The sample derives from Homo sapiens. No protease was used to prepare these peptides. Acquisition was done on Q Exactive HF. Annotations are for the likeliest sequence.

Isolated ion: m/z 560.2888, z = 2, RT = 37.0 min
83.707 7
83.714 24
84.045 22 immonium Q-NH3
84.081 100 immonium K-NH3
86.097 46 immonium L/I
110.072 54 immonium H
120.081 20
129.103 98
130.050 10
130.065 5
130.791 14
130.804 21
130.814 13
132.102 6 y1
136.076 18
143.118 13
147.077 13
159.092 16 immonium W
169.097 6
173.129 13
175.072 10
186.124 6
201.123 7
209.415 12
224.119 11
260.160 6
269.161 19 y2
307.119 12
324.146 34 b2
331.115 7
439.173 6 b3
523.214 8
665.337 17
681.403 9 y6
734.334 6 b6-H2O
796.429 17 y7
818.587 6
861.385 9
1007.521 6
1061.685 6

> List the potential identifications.
WHDGKQVHL
Estimated confidence: almost certain

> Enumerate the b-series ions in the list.
b2 and b3.

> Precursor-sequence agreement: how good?
Calc. m/z 560.2883, error +0.8 ppm.

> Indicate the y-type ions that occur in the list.
y1, y2, y6 and y7.